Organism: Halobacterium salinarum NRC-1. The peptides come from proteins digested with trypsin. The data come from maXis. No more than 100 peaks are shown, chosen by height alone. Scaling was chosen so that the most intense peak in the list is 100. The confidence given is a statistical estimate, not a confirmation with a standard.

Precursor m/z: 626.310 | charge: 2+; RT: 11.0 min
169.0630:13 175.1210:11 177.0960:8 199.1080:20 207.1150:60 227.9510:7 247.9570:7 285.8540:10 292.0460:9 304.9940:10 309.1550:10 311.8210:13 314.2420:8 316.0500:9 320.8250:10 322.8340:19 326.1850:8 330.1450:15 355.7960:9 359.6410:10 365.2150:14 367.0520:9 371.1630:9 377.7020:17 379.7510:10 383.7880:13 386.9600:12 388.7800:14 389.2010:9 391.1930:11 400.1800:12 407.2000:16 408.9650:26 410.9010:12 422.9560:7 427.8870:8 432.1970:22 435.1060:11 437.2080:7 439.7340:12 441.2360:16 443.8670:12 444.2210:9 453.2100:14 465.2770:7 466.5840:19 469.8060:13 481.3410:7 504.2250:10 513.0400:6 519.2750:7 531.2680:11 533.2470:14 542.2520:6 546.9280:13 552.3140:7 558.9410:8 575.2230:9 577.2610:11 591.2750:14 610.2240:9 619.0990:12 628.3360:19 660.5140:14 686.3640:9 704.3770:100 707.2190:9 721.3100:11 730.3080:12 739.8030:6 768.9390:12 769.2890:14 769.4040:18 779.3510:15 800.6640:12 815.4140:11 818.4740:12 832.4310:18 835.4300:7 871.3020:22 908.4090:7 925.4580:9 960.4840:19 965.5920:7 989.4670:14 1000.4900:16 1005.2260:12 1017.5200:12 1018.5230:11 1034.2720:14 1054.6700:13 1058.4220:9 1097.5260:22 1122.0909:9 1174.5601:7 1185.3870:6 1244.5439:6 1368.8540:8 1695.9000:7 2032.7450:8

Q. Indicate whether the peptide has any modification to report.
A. Modifications to report: none.

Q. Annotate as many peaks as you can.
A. y1 (175.1210) | a2 (207.1150) | y3-H2O (389.2010) | y3 (407.2000) | y6-H2O (686.3640) | y6 (704.3770) | y7-NH3 (815.4140) | y7 (832.4310) | y8 (960.4840) | y9-NH3 (1000.4900) | y9 (1017.5200) | y9 iso1 (1018.5230)

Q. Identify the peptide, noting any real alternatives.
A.
* SFGQQPTVTMR [near certain]

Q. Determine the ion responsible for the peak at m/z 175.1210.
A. The ion y1 accounts for m/z 175.1210: the last residue (R), charge 1+.

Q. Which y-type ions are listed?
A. y1, y3, y6, y7, y8 and y9.

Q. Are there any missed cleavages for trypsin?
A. No missed sites.